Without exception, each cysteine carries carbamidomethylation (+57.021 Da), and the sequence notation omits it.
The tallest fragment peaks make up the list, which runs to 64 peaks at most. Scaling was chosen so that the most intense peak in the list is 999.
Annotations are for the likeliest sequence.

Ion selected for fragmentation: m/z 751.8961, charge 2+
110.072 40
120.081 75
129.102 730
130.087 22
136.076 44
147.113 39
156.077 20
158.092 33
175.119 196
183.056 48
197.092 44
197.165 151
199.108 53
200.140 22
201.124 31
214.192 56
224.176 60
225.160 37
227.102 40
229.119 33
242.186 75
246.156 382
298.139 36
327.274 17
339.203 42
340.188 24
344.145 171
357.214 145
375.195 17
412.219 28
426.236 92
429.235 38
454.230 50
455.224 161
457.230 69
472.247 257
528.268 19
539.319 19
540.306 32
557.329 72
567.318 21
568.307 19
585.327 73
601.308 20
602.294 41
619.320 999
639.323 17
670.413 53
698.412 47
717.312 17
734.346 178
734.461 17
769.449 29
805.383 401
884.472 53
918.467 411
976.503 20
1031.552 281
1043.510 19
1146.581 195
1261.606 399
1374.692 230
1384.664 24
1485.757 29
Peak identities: y5 619.320, y8 918.467, y7 805.383, y11 1261.606, y2 246.156, y12 1374.692, y1 175.119, y10 1146.581, y6 734.346, int LDD 344.145, y4-NH3 455.224, b3 357.214, immonium F 120.081, b2 242.186, b5 585.327, a5 557.329, int LDDL 457.230, b2-H2O 224.176, a2 214.192, a6 670.413, b8 884.472, int PE-CO 199.108, b4-H2O 454.230, b6 698.412, b3-H2O 339.203, y5-NH3 602.294, int PE 227.102, b2-NH3 225.160, int PEA 298.139, y1-NH3 158.092, int LD 229.119, int LD-CO 201.124, b7 769.449, b3-NH3 340.188, b5-H2O 567.318, y5-H2O 601.308, y3 375.195
Candidate peptides:
1. KLDDLLADFPEAR (very strong, 99%)
PTMs: none; Calculated mass: 1501.7777 Da; Mass error: -0.0 ppm; Intensity explained: 70%; Backbone bonds with an ion: 10 of 12; Measured neutral mass: 1501.778 Da

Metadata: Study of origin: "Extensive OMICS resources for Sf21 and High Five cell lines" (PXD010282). The study covers Spodoptera frugiperda and Trichoplusia ni. The sample: strain: Sf21; material: cells; extract: tryptic peptides, high pH reversed-phase prefractionated; method: MaxQuant Andromeda peak list, HCD FTMS. Cleavage enzyme: trypsin. Fragment peaks have been charge-reduced to 1+ wherever their charge could be determined.